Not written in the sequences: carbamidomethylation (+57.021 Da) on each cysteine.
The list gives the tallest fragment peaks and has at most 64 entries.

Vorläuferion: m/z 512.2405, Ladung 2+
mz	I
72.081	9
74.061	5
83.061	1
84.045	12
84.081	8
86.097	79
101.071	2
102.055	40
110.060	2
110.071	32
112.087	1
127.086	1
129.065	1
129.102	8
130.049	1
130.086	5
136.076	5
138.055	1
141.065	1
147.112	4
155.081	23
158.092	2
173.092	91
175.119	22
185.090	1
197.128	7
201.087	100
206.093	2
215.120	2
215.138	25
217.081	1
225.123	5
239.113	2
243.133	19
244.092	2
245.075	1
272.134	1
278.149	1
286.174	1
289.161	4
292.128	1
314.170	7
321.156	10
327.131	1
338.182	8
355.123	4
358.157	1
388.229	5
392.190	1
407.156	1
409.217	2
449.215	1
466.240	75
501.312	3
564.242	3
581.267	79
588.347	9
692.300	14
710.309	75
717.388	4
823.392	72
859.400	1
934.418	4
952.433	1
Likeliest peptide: AELEDGAYR (0.99)
Modifications: none; Elemental formula: C43H66N12O17; Share of listed intensity explained: 84%; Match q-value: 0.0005; Stretches of unproven order: none
Assignments:
175.119,y1
338.182,y2
409.217,y3
466.240,y4
581.267,y5
710.309,y6
823.392,y7
952.433,y8
201.087,b2
314.170,b3
158.092,y1-NH3
321.156,y2-NH3
392.190,y3-NH3
449.215,y4-NH3
564.242,y5-NH3
692.300,y6-H2O
934.418,y8-H2O
173.092,a2
286.174,a3
101.071,int. GA-CO
129.065,int. GA
215.138,int. EL-CO
217.081,int. ED-CO
225.123,int. EL-H2O
243.133,int. EL
244.092,int. DGA
245.075,int. ED
292.128,int. GAY
358.157,int. LED
407.156,int. DGAY
84.045,E-H2O immonium
86.097,L/I immonium
102.055,E immonium
112.087,R-NH3 immonium
136.076,Y immonium

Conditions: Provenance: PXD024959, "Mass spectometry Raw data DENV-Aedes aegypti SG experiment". Species listed for the study: Aedes aegypti and Dengue virus. The protease here was trypsin.